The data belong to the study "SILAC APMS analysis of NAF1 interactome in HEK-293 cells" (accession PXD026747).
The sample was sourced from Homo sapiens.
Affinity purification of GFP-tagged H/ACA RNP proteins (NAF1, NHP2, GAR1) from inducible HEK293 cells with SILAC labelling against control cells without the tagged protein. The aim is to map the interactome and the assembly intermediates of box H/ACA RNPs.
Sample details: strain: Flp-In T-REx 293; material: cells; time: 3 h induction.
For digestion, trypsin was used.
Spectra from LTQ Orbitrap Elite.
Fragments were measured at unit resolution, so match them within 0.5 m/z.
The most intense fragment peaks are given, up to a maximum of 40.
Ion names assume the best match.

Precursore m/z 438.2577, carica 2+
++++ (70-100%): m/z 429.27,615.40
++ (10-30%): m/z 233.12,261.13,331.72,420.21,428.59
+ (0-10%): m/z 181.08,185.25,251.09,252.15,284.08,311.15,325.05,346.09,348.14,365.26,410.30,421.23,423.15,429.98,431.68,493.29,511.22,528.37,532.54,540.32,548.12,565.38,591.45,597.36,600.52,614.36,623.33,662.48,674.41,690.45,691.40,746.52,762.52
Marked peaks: parent-H2O++ 429.27; y5 615.40; b2 261.13; a2 233.12; y4 528.37; y6 762.52; y3 365.26; b3 348.14; y2 252.15; b4 511.22; y5-H2O 597.36; y1 181.08; b4-H2O 493.29
What it could be:
#1 IFSYIAR(+6.02), probability 0.99
Calculated monoisotopic mass: 874.5008 Da | Bond coverage: 6 of 6 | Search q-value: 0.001 | Protein: Carboxyl-terminal PDZ ligand of neuronal nitric oxide synthase protein (NOS1AP, O75052) | Protein positions: 128-134 | Neutral mass: 874.501 Da | Order not shown by the fragments: none